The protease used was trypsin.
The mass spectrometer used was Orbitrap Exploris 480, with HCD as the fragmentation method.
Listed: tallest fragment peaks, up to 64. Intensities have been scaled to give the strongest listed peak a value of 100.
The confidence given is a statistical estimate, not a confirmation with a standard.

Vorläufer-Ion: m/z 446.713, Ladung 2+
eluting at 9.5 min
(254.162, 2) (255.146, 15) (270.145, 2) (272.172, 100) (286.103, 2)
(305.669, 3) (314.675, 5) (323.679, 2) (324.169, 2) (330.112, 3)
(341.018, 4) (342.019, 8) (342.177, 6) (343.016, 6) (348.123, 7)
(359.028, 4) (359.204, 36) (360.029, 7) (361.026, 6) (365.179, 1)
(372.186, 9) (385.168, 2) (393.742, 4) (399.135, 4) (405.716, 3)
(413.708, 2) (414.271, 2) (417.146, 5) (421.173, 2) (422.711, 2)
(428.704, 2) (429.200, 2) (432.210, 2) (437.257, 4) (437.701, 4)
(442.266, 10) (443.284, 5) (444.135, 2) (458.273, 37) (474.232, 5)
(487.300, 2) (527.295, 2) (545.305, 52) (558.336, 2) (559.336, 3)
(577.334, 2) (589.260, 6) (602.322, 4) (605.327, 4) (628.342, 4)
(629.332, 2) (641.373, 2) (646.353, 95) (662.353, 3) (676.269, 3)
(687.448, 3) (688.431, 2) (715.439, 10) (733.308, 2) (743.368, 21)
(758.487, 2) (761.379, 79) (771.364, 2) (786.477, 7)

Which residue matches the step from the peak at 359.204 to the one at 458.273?
Gap: 99.069 | Match: valine (V) | Residue mass: 99.068

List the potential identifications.
MDTSVSPR (99%)

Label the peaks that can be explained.
mz,ion
254.162,y(2)-H2O
255.146,y(2)-NH3
272.172,y(2)
314.675,y(6)-H2O++
323.679,y(6)++
330.112,b(3)-H2O
342.177,y(3)-NH3
348.123,b(3)
359.204,y(3)
372.186,y(7)-H2O++
417.146,b(4)-H2O
458.273,y(4)
527.295,y(5)-H2O
545.305,y(5)
628.342,y(6)-H2O
629.332,y(6)-NH3
646.353,y(6)
743.368,y(7)-H2O
761.379,y(7)
Likely co-fragmented peptide: KIAEYGSDSDPR, 3+, precursor 446.55. Ions: b(4) 442.266, y(4) 474.232, y(5) 589.260, b(5) 605.327, b(6) 662.353, y(7) 733.308